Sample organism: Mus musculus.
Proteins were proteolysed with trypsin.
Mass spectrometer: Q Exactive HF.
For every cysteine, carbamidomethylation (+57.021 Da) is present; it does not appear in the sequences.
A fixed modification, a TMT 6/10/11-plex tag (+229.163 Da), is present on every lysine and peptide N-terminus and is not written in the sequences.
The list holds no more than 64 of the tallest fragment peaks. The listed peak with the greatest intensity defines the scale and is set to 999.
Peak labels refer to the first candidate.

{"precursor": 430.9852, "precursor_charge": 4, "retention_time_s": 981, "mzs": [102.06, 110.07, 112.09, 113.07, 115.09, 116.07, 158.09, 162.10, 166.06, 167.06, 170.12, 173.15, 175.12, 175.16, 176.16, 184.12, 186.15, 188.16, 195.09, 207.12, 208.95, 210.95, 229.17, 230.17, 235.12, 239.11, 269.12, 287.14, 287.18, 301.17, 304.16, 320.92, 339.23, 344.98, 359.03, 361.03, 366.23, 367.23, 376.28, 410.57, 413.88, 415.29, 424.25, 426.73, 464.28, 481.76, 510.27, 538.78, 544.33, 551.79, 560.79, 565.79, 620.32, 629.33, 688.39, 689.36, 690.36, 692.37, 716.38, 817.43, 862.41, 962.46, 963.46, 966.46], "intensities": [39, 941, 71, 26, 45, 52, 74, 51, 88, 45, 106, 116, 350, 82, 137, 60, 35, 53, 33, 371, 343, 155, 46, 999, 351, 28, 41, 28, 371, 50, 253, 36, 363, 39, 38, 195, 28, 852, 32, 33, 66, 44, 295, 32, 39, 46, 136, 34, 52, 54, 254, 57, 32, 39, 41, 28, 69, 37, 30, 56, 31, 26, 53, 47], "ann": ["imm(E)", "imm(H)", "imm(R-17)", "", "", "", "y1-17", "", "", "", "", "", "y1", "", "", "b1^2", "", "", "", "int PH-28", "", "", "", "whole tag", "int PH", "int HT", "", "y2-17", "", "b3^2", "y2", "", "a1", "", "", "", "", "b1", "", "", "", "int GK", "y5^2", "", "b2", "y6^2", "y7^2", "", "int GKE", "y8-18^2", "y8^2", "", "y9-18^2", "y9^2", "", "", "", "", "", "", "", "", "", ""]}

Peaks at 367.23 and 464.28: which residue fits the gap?
Gap: 97.05 | Match: proline (P) | Residue mass: 97.05

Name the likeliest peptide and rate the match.
HPHTGDGKEER, probability 99%

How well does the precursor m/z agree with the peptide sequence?
The theoretical value, m/z 430.9837, yields a relative error of +3.4 ppm.

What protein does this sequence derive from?
Death-associated protein 1 (Dap, Q91XC8), residues 30 to 40.

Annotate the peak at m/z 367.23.
What appears at m/z 367.23 is b1, namely the first residue (H), charge 1+.